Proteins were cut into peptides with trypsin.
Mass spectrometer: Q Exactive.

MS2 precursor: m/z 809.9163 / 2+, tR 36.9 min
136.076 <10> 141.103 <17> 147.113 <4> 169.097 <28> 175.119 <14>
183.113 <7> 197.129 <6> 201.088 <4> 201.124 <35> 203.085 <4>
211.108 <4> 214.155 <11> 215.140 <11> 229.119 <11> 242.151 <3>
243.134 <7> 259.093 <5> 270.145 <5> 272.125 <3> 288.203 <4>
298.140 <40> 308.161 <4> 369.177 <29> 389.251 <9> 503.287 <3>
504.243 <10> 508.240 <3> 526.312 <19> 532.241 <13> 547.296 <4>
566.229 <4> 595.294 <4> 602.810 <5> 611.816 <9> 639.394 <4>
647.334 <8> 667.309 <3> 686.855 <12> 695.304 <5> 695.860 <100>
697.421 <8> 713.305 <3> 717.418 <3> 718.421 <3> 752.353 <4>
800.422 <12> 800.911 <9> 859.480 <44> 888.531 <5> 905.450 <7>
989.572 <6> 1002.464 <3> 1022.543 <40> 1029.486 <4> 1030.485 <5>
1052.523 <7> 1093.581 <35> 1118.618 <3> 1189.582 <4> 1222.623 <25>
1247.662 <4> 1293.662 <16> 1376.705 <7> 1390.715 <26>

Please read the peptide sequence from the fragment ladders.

The neutral mass calculated from the precursor m/z 809.9163 and charge 2+ is 1617.818 Da.

With water plus a proton (19.018) as the starting point, the y ladder from the C-terminus reads:
y1 175.119: +156.101 = R
y2 288.203: +113.084 = L/I
y3 389.251: +101.048 = T
y4 526.312: +137.061 = H
y5 639.394: +113.082 = L/I
y7 859.480: +220.086 = maybe G + Y; order not shown
y8 1022.543: +163.063 = Y
y9 1093.581: +71.038 = A
y10 1222.623: +129.042 = E
y11 1293.662: +71.039 = A
y12 1390.715: +97.053 = P
From the last y ion up to MH+: 228.11 = maybe D + L/I, or E + V, or M + P; order not shown

Together the steps give [228.11]PAEAY[220.086]LHTLR, with each open stretch written as its mass. L is written for L/I.

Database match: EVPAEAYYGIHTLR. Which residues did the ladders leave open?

228.11 Da is EV, whose residues add up to 228.111.
220.086 Da is YG, whose residues add up to 220.085.
Its calculated mass is 1617.815 Da, and the precursor gives 1617.818.

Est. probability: 99%
What each peak is:
136.076 imm Y
141.103 int(PA-CO)
169.097 int(PA)
175.119 y1
197.129 int(VP)
201.088 int(AE)
201.124 a2
211.108 b2-H2O
215.140 int(TL)
229.119 b2
272.125 int(AEA)
288.203 y2
298.140 int(PAE)
308.161 b3-H2O
369.177 int(PAEA)
389.251 y3
508.240 b5-H2O
526.312 y4
532.241 int(PAEAY)
547.296 y9++
602.810 y10-H2O++
611.816 y10++
639.394 y5
647.334 y11++
686.855 y12-H2O++
695.304 int(PAEAYY)
695.860 y12++
800.911 p-H2O++
859.480 y7
1022.543 y8
1093.581 y9
1222.623 y10
1293.662 y11
1390.715 y12